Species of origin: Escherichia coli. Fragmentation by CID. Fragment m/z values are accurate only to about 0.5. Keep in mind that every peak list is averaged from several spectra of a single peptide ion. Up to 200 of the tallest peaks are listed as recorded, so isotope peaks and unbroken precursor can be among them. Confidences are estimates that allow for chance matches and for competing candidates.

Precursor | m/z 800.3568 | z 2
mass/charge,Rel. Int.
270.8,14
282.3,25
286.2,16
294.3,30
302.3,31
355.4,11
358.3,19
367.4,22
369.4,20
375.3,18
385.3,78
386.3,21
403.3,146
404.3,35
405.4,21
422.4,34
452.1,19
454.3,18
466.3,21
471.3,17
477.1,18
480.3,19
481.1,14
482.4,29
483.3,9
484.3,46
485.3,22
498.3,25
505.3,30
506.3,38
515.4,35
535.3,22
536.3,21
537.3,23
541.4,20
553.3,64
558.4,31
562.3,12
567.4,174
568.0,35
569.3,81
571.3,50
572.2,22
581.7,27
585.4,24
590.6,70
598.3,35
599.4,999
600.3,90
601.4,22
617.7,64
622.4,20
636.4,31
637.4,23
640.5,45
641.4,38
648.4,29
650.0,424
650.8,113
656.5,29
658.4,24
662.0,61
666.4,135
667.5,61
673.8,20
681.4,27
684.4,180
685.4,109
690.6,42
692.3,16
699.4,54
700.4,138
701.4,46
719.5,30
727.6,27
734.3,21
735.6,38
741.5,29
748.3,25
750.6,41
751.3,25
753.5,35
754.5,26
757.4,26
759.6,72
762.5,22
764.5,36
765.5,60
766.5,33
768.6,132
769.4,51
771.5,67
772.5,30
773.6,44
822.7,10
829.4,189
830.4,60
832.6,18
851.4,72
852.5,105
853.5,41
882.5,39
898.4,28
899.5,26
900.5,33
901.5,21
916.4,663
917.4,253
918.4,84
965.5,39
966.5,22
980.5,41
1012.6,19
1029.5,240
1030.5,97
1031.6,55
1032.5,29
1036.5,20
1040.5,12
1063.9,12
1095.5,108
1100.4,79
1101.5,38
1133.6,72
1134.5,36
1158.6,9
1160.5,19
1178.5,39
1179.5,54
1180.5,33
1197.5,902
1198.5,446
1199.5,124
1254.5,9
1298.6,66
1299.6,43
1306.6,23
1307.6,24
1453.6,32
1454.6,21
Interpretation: SDVTPALSEMM(ox)QM(ox)K, probability 90%; SDVTPALSEM(ox)MQM(ox)K, probability 5%
Localization is not certain.
PTMs: oxidation on M11 and oxidation on M13
Formula: C64H110N16O25S3
Explained intensity: 61%
Bond coverage: 10 of 13
From protein: Ancillary SecYEG translocon subunit (yfgM, P76576)
Position in protein: 187-200
Order taken from the database: S1-V3, P5-A6
Peaks accounted for (top candidate): {"294.3": "y2 +M(ox)K", "422.4": "y3 +Q", "569.3": "y4 +M(ox)", "700.4": "y5 +M", "829.4": "y6 +E", "916.4": "y7 +S", "1029.5": "y8 +L", "1197.5": "y10 +PA", "599.4": "y10++", "1298.6": "y11 +T", "650.0": "y11++", "302.3": "b3 +SDV", "403.3": "b4 +T", "571.3": "b6 +PA", "684.4": "b7 +L", "771.5": "b8 +S", "900.5": "b9 +E", "1178.5": "b11 +MM(ox)", "1306.6": "b12 +Q", "1453.6": "b13 +M(ox)", "898.4": "y7-H2O", "385.3": "b4-H2O", "553.3": "b6-H2O", "666.4": "b7-H2O", "753.5": "b8-H2O", "882.5": "b9-H2O", "1160.5": "b11-H2O", "386.3": "b4-H2O 13C", "572.2": "b6 13C", "667.5": "b7-H2O 13C", "701.4": "y5 13C", "772.5": "b8 13C", "830.4": "y6 13C", "901.5": "b9 13C", "917.4": "y7 13C", "1030.5": "y8 13C", "1198.5": "y10 13C", "1299.6": "y11 13C", "1454.6": "b13 13C"}